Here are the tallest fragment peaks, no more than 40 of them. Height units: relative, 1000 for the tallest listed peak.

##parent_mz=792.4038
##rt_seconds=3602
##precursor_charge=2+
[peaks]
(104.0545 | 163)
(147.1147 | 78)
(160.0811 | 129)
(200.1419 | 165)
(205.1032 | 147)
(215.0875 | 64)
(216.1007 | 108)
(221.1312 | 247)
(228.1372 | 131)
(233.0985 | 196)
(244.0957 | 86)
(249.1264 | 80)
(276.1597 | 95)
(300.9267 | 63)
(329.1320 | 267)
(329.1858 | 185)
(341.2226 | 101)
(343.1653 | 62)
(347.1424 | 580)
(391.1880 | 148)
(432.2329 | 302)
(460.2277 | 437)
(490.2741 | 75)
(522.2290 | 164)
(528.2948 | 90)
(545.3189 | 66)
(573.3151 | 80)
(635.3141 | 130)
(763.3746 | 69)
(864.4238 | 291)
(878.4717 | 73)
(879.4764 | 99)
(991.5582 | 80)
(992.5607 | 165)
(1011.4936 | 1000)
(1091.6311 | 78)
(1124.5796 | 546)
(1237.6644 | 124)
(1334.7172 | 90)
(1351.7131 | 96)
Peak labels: 147.11 = y1 +K, 276.16 = y2 +E, 391.19 = y3 +D, 522.23 = y4 +M, 635.31 = y5 +L, 763.37 = y6 +Q, 864.42 = y7 +T, 1011.49 = y8 +F, 1124.58 = y9 +I, 1237.66 = y10 +L, 1351.71 = y11 +N, 233.10 = b2 +MT, 347.14 = b3 +N, 460.23 = b4 +L, 573.32 = b5 +I, 215.09 = b2-H2O, 329.13 = b3-H2O, 205.10 = a2, 432.23 = a4, 545.32 = a5, 200.14 = internal NL-CO, 216.10 = internal TN, 221.13 = internal FT-CO, 228.14 = internal NL, 249.13 = internal FT, 329.19 = internal TNL, 341.22 = internal NLI, 490.27 = internal IFTQ, 104.05 = imm M
Putative peptide: MTNLIFTQLMDEK
Reliability: 0.50
Next best: MTNLLFTQLMDEK (0.50)
Leucine and isoleucine cannot be told apart here.
Measured neutral mass: 1582.793 Da

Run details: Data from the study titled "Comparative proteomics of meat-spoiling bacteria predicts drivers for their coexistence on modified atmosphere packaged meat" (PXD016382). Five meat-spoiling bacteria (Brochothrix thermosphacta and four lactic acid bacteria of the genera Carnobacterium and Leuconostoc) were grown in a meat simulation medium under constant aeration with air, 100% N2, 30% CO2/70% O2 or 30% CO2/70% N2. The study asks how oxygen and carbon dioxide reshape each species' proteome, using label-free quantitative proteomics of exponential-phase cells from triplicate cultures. Conditions of this sample: material: bacterial cells; medium: meat simulation medium; time: exponential growth phase. The sample was digested using trypsin. MS2 spectra: HCD, acquired on Q Exactive HF-X.